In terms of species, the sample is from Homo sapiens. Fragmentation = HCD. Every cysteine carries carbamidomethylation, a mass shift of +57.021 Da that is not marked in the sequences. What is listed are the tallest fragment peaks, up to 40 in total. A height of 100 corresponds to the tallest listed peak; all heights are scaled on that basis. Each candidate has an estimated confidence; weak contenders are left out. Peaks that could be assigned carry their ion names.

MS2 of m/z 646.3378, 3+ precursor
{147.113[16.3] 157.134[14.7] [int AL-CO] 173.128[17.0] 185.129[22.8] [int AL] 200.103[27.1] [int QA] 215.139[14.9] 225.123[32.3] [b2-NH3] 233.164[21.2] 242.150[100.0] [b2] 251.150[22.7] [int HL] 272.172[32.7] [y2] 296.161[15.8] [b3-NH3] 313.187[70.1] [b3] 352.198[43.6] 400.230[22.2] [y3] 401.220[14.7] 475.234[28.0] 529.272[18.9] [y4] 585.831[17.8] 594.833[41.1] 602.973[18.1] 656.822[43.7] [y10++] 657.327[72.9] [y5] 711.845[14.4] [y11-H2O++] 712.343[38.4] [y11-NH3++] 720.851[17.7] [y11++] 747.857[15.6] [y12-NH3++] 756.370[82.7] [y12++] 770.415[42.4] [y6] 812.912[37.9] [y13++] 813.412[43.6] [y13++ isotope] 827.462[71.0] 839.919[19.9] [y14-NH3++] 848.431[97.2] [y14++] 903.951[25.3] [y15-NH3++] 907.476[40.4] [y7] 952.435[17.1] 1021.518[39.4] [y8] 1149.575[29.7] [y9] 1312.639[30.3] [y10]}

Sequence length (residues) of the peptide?
It has 16 residues.

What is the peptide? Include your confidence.
- LQALAQYQNHLQEQPR | 99%

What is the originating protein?
Myb-binding protein 1A (MYBBP1A, Q9BQG0), residues 163 to 178.

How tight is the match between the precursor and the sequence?
The calculated m/z comes out at 646.3378, for an error of 0.0 ppm.

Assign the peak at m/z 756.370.
That's y12++ at m/z 756.370, in other words the last 12 residues (AQYQNHLQEQPR), charge 2+.

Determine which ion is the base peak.
What appears at m/z 242.150 is b2, namely the first 2 residues (LQ), charge 1+.